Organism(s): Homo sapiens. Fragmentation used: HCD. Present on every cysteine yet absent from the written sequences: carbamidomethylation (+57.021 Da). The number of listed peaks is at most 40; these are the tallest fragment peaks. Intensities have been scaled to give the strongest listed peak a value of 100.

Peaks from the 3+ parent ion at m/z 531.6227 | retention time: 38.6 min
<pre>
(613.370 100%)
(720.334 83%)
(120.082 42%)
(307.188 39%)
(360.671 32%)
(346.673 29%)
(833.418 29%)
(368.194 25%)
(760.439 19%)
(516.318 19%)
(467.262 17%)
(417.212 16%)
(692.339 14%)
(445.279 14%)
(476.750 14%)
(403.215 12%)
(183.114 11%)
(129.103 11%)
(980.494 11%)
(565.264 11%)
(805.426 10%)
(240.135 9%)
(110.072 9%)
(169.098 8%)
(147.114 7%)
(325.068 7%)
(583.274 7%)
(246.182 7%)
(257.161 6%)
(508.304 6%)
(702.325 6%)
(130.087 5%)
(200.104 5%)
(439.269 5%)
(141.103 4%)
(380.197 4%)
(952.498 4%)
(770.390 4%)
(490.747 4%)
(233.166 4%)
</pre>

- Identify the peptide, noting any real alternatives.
  - [Gln->pyro-Glu]-QVDKEHLFPAAQVK, 99%

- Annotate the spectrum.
  - 147.114: y1
- 246.182: y2
- 445.279: y4
- 516.318: y5
- 613.370: y6
- 307.188: y6^2+
- 760.439: y7
- 583.274: b5
- 720.334: b6
- 360.671: b6^2+
- 833.418: b7
- 417.212: b7^2+
- 980.494: b8
- 490.747: b8^2+
- 129.103: y1-18
- 130.087: y1-17
- 565.264: b5-18
- 702.325: b6-18
- 183.114: a2
- 692.339: a6
- 805.426: a7
- 952.498: a8
- 141.103: int. PA-28
- 169.098: int. PA
- 200.104: int. AQ
- 240.135: int. PAA
- 368.194: int. PAAQ
- 380.197: int. EHL
- 467.262: int. PAAQV
- 110.072: imm(H)
- 120.082: imm(F)

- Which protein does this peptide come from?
  Short-chain specific acyl-CoA dehydrogenase, mitochondrial (ACADS, P16219), residues 59 to 72.

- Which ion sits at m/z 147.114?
  m/z: 147.114 | Ion: y1 | Description: the last residue (K), charge 1+